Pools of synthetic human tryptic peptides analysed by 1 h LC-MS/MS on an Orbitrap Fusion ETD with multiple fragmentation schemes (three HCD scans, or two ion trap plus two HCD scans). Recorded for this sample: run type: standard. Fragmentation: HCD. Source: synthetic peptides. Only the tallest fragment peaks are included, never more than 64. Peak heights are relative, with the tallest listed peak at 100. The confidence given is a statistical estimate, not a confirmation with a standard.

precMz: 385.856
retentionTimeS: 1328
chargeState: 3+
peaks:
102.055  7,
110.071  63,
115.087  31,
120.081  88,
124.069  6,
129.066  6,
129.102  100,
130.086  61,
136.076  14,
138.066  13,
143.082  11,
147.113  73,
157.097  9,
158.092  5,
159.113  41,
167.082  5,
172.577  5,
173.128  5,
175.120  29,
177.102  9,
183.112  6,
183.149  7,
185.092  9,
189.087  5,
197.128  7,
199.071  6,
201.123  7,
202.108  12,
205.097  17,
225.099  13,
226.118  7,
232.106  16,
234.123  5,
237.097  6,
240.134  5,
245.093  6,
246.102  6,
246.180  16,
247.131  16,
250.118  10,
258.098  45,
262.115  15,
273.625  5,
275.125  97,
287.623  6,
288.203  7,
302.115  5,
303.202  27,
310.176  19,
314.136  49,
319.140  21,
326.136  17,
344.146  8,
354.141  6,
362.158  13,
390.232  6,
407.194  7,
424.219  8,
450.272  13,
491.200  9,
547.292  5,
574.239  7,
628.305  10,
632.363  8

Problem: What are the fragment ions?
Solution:
| m/z | ion |
|---|---|
| 129.102 | y1-H2O+ |
| 275.125 | b2+ |
| 120.081 | imm(F) |
| 147.113 | y1+ |
| 110.071 | imm(H) |
| 130.086 | y1-NH3+ |
| 303.202 | y3+ |
| 319.140 | internal NFG |
| 205.097 | internal FG |
| 246.180 | y2+ |
| 247.131 | a2+ |
| 225.099 | internal HS |
| 450.272 | y4+ |
| 138.066 | b2++ |
| 362.158 | b3+ |
| 177.102 | internal FG-CO |
| 491.200 | b4+ |
| 157.097 | internal GV |
| 344.146 | b3-H2O+ |
| 574.239 | b5-H2O+ |
| 102.055 | imm(E) |
| 287.623 | b5-H2O++ |
| 354.141 | internal HSE |
| 237.097 | b4-H2O++ |
| 246.102 | b4++ |
| 547.292 | y5-NH3+ |
| 172.577 | b3-H2O++ |

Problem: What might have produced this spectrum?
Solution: {"HHSETNFGVK": "firm"}

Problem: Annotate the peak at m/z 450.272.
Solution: Ion y4+ is the peak at m/z 450.272: the last 4 residues (FGVK), charge 1+.

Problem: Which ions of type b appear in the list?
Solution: b2, b3 and b4.

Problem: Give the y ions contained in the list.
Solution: y1, y2, y3 and y4.